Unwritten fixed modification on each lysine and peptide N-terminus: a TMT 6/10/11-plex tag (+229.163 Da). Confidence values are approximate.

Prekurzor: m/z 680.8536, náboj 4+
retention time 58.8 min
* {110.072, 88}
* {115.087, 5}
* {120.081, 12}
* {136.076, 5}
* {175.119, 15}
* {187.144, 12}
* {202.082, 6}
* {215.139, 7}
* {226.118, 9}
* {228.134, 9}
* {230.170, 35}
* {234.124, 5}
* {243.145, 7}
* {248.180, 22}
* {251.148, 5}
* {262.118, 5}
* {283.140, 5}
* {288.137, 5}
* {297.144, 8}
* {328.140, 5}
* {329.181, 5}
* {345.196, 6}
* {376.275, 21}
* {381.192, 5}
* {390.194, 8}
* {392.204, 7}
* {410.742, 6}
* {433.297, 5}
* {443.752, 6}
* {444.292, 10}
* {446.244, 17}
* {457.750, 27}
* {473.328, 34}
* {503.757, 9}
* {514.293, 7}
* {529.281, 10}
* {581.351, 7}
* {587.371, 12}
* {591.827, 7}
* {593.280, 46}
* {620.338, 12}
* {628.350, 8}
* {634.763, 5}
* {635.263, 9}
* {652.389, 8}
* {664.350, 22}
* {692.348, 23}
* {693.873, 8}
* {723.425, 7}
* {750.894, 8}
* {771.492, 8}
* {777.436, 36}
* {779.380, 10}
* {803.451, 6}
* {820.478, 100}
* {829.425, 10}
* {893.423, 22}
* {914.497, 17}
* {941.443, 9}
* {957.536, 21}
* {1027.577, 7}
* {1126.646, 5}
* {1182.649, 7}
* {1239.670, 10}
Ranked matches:
1. DTM(+15.99)VSNLTLNFGPQHPAAHGVLR (prob. 0.99)
Modifications: oxidation on M3
Chemical formula: C116[13C]4H191N34[15N]O35S
Calculated mass: 2719.4067 Da
Intensity explained: 69%
Cleavages seen: 17 of 22
Precursor neutral mass: 2719.385 Da
Peak annotations: y8 = 820.478; immonium H = 110.072; b3 = 593.280; intact tag = 230.170; b4 = 692.348; b6 = 893.423; a4 = 664.350; y9 = 957.536; y17^2+ = 914.497; b2 = 446.244; y1 = 175.119; internal-LT-CO = 187.144; immonium F = 120.081; y12^2+ = 620.338; b5 = 779.380; b3-CH4SO = 529.281; y12 = 1239.670; b6-CH4SO = 829.425; y4 = 444.292; internal-PQ = 226.118; internal-NL = 228.134; b4-CH4SO = 628.350; y14^2+ = 750.894; y6 = 652.389; y13^2+ = 693.873; y11 = 1182.649; y5 = 581.351; y11^2+ = 591.827; internal-LT = 215.139; y7 = 723.425; b1 = 345.196; internal-SN = 202.082; y8^2+ = 410.742; y8-NH3 = 803.451; internal-NF = 262.118; internal-NLT = 329.181; internal-NF-CO = 234.124; internal-GPQ = 283.140

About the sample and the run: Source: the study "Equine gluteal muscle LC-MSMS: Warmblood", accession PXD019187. Source species: Equus caballus. Conditions of this sample: strain: Warmblood; material: gluteus medius muscle; mixed groups: myofibrillar myopathy and control horses in one TMT10 set; extract: RIPA buffer protein extract, tryptic peptides. Proteins were proteolysed with trypsin. Acquired on Q Exactive HF.